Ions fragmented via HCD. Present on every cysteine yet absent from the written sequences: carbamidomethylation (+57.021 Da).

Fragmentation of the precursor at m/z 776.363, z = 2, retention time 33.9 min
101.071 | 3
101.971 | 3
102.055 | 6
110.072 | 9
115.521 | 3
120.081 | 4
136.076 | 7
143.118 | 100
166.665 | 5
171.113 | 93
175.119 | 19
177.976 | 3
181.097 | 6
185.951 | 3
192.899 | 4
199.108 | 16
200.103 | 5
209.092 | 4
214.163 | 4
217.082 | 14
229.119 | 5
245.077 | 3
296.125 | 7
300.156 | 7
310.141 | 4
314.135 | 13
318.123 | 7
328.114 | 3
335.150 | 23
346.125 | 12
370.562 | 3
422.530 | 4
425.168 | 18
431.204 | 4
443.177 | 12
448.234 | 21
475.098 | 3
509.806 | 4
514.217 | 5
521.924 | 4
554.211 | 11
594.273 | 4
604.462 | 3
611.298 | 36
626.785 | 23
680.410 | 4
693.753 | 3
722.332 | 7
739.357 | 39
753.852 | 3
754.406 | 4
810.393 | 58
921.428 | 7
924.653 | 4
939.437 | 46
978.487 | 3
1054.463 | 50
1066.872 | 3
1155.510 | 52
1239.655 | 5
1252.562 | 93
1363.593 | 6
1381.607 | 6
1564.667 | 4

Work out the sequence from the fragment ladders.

Precursor (2+) at m/z 776.363: neutral mass 1550.711 Da.

With water plus a proton (19.018) as the starting point, the y ladder from the C-terminus reads:
y1 175.119: +156.101 = R
y2 335.150: +160.031 = C(+57.02)
y3 448.234: +113.084 = L/I
y4 611.298: +163.064 = Y
y5 739.357: +128.059 = Q
y6 810.393: +71.036 = A
y7 939.437: +129.044 = tentatively E
y8 1054.463: +115.026 = D
y9 1155.510: +101.047 = T
y10 1252.562: +97.052 = P
y11 1381.607: +129.045 = E
Intact peptide (MH+) less the final y ion: 170.11 = a gap consistent with A + V, or G + L/I

Here is the b series, read from the N-terminus and starting from a proton (1.007):
b2 171.113: +170.106 = a gap consistent with A + V, or G + L/I
b3 300.156: +129.043 = E

From these steps alone: {170.106}EPTD{129.044}AQYLCR. Read L as L or I.

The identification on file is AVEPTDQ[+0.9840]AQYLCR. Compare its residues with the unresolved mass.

170.106: AV, 170.106 by calculation
129.044: Q[+0.9840], 129.043 by calculation
The whole peptide comes to 1550.704 Da, against 1550.711 measured.

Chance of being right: 0.99
Peak annotations: 101.07 = imm. Q, 102.06 = imm. E, 136.08 = imm. Y, 143.12 = a(2), 171.11 = b(2), 175.12 = y(1), 181.10 = internal PT-H2O, 199.11 = internal PT, 200.10 = internal AQ, 217.08 = internal TD, 229.12 = internal VE, 245.08 = internal DQ[+0.9840], 296.13 = internal PTD-H2O, 300.16 = b(3), 314.14 = internal PTD, 318.12 = y(2)-NH3, 328.11 = internal TDQ[+0.9840]-H2O, 335.15 = y(2), 346.13 = internal TDQ[+0.9840], 431.20 = y(3)-NH3, 443.18 = internal EPTD, 448.23 = y(3), 514.22 = internal PTDQ[+0.9840]A, 594.27 = y(4)-NH3, 611.30 = y(4), 626.79 = y(10)^2, 722.33 = y(5)-NH3, 739.36 = y(5), 810.39 = y(6), 939.44 = y(7), 1054.46 = y(8), 1155.51 = y(9), 1252.56 = y(10), 1363.59 = y(11)-H2O, 1381.61 = y(11)